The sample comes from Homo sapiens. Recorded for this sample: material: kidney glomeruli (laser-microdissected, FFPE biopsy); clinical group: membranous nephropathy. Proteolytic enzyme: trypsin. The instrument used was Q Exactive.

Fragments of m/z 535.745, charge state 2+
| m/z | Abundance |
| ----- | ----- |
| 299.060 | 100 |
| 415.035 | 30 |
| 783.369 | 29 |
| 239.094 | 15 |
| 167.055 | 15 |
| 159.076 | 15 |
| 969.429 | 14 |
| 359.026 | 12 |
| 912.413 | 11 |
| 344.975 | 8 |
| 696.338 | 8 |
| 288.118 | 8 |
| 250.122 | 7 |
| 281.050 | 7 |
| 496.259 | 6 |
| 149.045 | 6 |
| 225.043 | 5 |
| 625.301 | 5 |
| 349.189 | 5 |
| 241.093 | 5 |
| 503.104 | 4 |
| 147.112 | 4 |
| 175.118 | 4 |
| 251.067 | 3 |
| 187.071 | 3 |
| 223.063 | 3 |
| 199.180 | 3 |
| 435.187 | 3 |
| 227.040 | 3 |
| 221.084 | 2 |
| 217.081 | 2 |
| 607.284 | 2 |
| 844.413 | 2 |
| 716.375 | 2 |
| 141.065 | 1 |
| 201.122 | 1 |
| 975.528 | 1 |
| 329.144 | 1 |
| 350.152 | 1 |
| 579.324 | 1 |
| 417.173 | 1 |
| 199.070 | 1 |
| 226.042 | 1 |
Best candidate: TGESAEFVCK
ID confidence: firm
Formula: C45H71N11O17S
Cleavages seen: 9 of 9
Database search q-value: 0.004
Precursor neutral mass: 1069.475 Da
Order taken from the database: none
Peak identities: y1 147.112; y2 250.122; y3 349.189; y4 496.259; y5 625.301; y6 696.338; y7 783.369; y8 912.413; y9 969.429; b2 159.076; b3 288.118; y5-18 607.284; b2-18 141.065; internal-FVC 350.152; internal-SAEF 435.187